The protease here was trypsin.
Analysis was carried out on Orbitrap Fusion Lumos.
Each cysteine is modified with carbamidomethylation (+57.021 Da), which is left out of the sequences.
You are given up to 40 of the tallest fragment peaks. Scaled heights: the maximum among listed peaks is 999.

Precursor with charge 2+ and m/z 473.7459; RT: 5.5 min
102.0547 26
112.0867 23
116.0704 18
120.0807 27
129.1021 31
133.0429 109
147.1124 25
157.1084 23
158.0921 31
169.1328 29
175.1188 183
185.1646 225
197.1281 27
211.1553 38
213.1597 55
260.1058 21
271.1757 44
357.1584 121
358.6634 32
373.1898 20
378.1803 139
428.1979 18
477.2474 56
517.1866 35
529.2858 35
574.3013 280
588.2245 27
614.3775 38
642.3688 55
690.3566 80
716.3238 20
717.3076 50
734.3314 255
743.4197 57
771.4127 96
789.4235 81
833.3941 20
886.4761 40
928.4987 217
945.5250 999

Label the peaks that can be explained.
y1 +K (147.1124), y3 +CA (378.1803), y4 +V (477.2474), y5 +P (574.3013), y6 +C (734.3314), y7 +V (833.3941), b2 +LV (213.1597), b3 +C (373.1898), y1-H2O (129.1021), y6-NH3 (717.3076), a2 (185.1646), int. VCP (357.1584), int. PVCA (428.1979), int. CPVC (517.1866), immonium C(cam) (133.0429)

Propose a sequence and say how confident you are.
1) LVCPVCAK (99%)
Looks chimeric with: RVWSLER [z=2] - y1 (175.1188), b4 (529.2858), b5 (642.3688), y5 (690.3566), b6 (771.4127), y6 (789.4235)